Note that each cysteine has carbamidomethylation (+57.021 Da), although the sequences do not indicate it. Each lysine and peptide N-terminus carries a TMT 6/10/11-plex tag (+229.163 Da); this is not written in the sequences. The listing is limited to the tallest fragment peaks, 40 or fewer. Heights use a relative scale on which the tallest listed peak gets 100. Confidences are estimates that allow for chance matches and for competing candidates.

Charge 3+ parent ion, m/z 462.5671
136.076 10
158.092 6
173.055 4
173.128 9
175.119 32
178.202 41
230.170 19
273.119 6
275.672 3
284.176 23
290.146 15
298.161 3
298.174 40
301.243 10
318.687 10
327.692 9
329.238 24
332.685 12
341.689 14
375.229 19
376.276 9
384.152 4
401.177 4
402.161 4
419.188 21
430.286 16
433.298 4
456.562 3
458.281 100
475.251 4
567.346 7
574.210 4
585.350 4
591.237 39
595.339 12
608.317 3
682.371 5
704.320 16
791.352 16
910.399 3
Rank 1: VEHSLGDEDR, confident
Mods: only the fixed ones; Matched intensity: 74%; Backbone bonds with an ion: 8 of 9; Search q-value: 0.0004; From protein: Autophagy-related protein 2 homolog A (Atg2a, Q6P4T0); Location: 178-187; Neutral mass: 1384.679 Da; Residues whose order the peaks leave open: G6-D7
Labelled peaks: {"158.092": "y1-NH3", "173.055": "int GD", "175.119": "y1", "230.170": "whole tag", "273.119": "y2-NH3", "290.146": "y2", "298.174": "b3²⁺", "301.243": "a1", "329.238": "b1", "332.685": "b4-H2O²⁺", "341.689": "b4²⁺", "401.177": "y3-H2O", "402.161": "y3-NH3", "419.188": "y3", "430.286": "a2", "456.562": "parent-H2O³⁺", "458.281": "b2", "475.251": "b7-H2O²⁺", "567.346": "a3", "574.210": "y5-NH3", "591.237": "y5", "595.339": "b3", "682.371": "b4", "704.320": "y6", "791.352": "y7", "910.399": "y8-H2O"}

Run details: The biological material was derived from Mus musculus. Sample conditions: run type: fraction series; material: liver; genotype: Hlcs floxed; time: 24 h fasted; tmt mix: eGFP-injected control and iCre-injected Hlcs liver knockout; fraction: 3. enzyme=trypsin. Acquisition details: instrument Orbitrap Fusion Lumos, fragmentation HCD.